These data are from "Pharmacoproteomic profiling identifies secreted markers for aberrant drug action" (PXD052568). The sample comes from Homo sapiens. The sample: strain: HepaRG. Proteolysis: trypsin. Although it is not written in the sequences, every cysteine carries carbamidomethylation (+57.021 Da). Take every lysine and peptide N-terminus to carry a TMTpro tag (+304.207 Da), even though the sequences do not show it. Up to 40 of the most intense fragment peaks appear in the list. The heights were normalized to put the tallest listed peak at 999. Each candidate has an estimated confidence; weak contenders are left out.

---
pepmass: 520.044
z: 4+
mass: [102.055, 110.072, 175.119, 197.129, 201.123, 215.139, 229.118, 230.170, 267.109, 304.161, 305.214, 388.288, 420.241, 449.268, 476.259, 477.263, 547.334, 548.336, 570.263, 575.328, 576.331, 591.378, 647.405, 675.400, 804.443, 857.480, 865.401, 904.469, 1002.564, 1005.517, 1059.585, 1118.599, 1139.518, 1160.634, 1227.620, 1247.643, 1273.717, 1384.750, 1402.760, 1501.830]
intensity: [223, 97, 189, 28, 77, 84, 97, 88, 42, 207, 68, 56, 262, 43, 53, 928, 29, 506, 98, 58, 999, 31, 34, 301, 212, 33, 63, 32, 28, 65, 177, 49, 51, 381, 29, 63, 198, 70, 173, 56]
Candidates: {"DGVVEITGKHEER": "firm, 99%"}
Monoisotopic mass: 2076.1461 Da; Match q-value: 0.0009; Protein match: Heat shock protein beta-1 (HSPB1, P04792); Protein positions: 115-127; Order not shown by the fragments: H10-E11
Identified fragments:
* 576.331 = b3+
* 477.263 = b2+
* 548.336 = a3+
* 1160.634 = y7+
* 675.400 = b4+
* 420.241 = b1+
* 102.055 = Imm-E
* 804.443 = b5+
* 304.161 = y2+
* 1273.717 = y8+
* 175.119 = y1+
* 1059.585 = y6+
* 1402.760 = y9+
* 570.263 = y4+
* 229.118 = int VE
* 110.072 = Imm-H
* 215.139 = int IT
* 201.123 = int VE-CO
* 1384.750 = y9-H2O+
* 305.214 = tag ion
* 1501.830 = y10+
* 449.268 = a2+
* 267.109 = int HE
* 647.405 = a4+
* 591.378 = int TGK
* 1002.564 = y5+
* 197.129 = int IT-H2O